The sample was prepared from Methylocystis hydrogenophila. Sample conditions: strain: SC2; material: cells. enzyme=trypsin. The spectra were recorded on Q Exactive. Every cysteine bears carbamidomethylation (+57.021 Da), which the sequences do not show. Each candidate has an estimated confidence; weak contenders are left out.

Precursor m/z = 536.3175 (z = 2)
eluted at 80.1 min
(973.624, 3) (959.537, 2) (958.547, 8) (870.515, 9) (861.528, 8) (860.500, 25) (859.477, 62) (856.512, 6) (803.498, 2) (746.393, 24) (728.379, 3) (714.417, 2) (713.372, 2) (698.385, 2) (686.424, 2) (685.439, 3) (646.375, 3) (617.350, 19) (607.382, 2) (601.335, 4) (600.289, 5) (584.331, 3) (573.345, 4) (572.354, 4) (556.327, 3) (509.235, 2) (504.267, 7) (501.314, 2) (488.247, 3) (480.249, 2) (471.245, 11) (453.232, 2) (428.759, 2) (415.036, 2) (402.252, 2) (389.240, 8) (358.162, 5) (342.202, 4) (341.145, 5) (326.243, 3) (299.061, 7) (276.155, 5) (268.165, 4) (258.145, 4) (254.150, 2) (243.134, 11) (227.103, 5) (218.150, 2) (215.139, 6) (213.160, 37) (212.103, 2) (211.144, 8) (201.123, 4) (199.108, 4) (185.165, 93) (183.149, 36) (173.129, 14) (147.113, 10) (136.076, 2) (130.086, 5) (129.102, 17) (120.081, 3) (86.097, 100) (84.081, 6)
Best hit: LVIELDLEK (99%)
PTMs: none; Mass error: -1.8 ppm; Share of listed intensity explained: 68%; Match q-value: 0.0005; Observed mass: 1070.620 Da
Assignments:
84.081 → imm(K-NH3)
86.097 → imm(L/I)
129.102 → y1-H2O
130.086 → y1-NH3
147.113 → y1
185.165 → a2
213.160 → b2
215.139 → int(IE-CO)
243.134 → int(IE)
258.145 → y2-H2O
276.155 → y2
326.243 → b3
342.202 → int(VIE)
358.162 → int(ELD)
389.240 → y3
471.245 → int(IELD)
504.267 → y4
617.350 → y5
728.379 → y6-H2O
746.393 → y6
859.477 → y7
958.547 → y8